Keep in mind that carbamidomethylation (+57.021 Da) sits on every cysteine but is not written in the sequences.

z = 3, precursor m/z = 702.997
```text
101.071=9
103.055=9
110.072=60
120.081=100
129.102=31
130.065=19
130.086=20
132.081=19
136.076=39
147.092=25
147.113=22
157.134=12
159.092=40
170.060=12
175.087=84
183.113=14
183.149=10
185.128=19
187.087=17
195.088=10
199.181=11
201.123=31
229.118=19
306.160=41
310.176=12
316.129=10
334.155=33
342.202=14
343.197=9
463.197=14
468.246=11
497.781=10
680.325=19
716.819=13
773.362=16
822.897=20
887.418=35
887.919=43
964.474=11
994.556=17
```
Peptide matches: {"FWEVISDEHGVQPDGTYK": "99%"}
Intensity explained: 71%
Backbone bonds with an ion: 9 of 17
Peak assignments:
  147.113 y1
  310.176 y2
  468.246 y4
  680.325 y6
  964.474 y9
  716.819 y13²⁺
  773.362 y14²⁺
  822.897 y15²⁺
  887.418 y16²⁺
  334.155 b2
  463.197 b3
  129.102 y1-H2O
  130.086 y1-NH3
  306.160 a2
  183.113 int IS-H2O
  195.088 int HG
  201.123 int IS
  229.118 int EV
  316.129 int WE
  342.202 int EVI
  101.071 immonium Q
  110.072 immonium H
  120.081 immonium F
  136.076 immonium Y
  159.092 immonium W
  887.919 y16²⁺ isotope

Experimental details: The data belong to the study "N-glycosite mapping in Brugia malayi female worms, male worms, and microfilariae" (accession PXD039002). Source organism: Brugia malayi. Sample details: material: microfilariae; time: microfilariae; treatment: PNGase F deglycosylation in 18O water; extract: total tryptic peptides (no enrichment). Cleaved with trypsin. Instrument and fragmentation method: Q Exactive, HCD.